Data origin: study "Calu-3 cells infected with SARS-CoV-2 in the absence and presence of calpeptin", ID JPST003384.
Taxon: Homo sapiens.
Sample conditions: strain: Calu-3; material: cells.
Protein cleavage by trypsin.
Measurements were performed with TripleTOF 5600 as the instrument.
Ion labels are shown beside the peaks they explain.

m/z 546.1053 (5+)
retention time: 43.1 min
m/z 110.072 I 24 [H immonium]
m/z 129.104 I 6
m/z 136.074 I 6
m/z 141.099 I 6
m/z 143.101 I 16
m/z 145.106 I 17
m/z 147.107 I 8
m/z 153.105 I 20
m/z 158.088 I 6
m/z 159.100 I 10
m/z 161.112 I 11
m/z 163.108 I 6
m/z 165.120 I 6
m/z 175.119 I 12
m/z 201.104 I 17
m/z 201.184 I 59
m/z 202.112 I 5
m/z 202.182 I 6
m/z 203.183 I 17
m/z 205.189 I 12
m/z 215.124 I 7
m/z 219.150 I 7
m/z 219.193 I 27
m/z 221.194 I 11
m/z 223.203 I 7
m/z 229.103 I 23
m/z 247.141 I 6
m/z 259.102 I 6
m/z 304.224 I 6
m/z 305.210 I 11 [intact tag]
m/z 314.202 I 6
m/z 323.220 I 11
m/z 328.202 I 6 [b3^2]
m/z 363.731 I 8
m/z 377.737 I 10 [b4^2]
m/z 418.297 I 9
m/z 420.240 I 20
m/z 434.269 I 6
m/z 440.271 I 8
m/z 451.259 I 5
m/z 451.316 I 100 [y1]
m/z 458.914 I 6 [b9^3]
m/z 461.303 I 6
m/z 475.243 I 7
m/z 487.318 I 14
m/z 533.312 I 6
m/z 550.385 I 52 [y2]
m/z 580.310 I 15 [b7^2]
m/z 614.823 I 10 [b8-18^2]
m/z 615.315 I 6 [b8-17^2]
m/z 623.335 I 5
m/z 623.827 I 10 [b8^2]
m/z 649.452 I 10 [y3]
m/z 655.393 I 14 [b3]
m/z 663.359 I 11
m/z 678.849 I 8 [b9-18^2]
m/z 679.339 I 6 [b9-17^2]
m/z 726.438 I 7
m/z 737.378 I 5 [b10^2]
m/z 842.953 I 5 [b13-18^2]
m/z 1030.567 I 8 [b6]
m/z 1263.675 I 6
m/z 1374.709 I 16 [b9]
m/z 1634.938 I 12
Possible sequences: {"[iTRAQ8plex]-RGHVFEESQVAGTPMFVVK[iTRAQ8plex]": "confident"}
Modifications: an iTRAQ 8-plex tag on the N-terminus and an iTRAQ 8-plex tag on K19
Chemical formula: C109[13C]14H196N32[15N]2O33S
Monoisotopic mass: 2725.4835 Da
Share of listed intensity explained: 39%
Bond coverage: 10 of 18
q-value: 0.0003
Measured neutral mass: 2725.490 Da
Residues the ladder does not order: R1-H3, F5-E6, A11-F16